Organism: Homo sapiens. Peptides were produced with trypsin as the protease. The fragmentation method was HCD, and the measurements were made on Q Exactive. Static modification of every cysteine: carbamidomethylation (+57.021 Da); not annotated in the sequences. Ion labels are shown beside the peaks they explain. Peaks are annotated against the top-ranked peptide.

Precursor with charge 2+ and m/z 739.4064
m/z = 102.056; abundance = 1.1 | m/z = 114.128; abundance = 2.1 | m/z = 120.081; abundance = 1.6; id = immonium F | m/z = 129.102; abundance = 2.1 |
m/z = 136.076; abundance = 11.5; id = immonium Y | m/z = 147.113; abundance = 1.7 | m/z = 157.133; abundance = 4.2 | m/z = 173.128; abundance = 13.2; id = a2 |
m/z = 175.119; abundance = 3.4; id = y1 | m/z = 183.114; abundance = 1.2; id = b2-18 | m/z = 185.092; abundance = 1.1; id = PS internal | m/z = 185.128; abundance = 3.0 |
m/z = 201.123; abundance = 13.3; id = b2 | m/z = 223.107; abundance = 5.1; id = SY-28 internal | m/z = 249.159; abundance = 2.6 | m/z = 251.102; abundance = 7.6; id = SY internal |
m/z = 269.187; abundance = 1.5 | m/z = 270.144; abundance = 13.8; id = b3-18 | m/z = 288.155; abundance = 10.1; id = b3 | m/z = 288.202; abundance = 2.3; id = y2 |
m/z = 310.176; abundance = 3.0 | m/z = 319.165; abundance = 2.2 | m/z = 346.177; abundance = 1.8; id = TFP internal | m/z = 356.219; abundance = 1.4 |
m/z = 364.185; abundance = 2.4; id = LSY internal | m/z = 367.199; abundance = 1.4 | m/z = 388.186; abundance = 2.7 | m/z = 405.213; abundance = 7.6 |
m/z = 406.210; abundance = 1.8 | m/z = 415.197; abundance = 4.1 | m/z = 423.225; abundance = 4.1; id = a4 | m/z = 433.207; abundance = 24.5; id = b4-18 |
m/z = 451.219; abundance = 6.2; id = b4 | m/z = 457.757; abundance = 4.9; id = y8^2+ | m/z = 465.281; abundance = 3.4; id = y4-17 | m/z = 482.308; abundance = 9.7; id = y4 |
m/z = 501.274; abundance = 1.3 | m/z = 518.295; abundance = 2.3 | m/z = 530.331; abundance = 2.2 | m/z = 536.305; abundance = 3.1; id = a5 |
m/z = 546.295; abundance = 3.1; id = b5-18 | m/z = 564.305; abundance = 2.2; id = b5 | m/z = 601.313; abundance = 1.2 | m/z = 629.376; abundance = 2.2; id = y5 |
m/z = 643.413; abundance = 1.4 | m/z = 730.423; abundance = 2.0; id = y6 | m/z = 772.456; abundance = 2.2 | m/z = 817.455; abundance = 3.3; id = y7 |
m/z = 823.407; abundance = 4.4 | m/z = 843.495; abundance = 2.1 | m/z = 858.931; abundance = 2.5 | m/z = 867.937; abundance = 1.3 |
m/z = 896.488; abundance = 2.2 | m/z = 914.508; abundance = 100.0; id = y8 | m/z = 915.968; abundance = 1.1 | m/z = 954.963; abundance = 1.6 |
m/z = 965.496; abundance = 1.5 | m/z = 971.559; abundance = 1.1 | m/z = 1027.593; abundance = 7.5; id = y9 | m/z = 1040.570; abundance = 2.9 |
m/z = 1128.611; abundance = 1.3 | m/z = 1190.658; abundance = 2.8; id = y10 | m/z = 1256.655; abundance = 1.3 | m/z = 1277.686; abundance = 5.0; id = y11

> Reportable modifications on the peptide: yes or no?
No reportable modification.

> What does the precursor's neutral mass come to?
Applying (m/z − 1.00728) × 2 yields 1476.798 Da.

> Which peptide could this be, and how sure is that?
SLSYIPSTFPPLR
How sure: 0.99
Close rivals: none close